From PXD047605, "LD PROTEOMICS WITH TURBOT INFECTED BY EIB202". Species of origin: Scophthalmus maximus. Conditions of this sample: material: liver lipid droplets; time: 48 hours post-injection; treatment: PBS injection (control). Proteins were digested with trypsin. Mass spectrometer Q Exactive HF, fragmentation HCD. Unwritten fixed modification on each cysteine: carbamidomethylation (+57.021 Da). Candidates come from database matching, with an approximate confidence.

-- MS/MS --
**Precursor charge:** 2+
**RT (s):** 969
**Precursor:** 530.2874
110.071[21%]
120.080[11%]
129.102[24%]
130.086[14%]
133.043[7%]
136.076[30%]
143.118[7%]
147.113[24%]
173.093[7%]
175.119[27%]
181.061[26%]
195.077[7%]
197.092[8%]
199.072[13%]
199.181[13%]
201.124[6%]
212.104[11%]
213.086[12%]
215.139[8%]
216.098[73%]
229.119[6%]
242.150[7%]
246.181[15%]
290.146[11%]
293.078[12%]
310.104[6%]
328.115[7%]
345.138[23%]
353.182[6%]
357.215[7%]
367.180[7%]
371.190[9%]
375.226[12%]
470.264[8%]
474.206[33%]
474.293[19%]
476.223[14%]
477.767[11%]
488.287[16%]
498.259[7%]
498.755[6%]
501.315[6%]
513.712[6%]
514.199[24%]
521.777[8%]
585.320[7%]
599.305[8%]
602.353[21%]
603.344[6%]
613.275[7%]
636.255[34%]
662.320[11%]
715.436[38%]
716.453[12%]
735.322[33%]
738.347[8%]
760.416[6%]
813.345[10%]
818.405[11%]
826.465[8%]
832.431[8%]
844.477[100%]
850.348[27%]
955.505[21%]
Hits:
1) SQELQVEVK	0.99
Modified residues: none
Chemical formula: C45H78N12O17
Precursor mass error: -0.5 ppm
Explained intensity: 48%
Stretches of unproven order: S1-Q2
Peak identities: 129.102 -> y1-H2O, 130.086 -> y1-NH3, 147.113 -> y1, 199.072 -> b2-NH3, 201.124 -> internal-VE-CO, 216.098 -> b2, 229.119 -> internal-VE, 242.150 -> internal-LQ, 246.181 -> y2, 328.115 -> b3-NH3, 345.138 -> b3, 353.182 -> internal-QEL-H2O, 357.215 -> y3-H2O, 371.190 -> internal-QEL, 375.226 -> y3, 470.264 -> internal-ELQV, 474.293 -> y4, 477.767 -> y8-H2O²⁺, 521.777 -> prec-NH3²⁺, 585.320 -> y5-NH3, 602.353 -> y5, 715.436 -> y6, 826.465 -> y7-H2O, 844.477 -> y7, 955.505 -> y8-NH3
Probably co-isolated: NPDVCWDR, charge 2, m/z 531.23; its peaks: 175.119 -> y1, 212.104 -> b2, 290.146 -> y2, 476.223 -> y3, 636.255 -> y4, 735.322 -> y5, 850.348 -> y6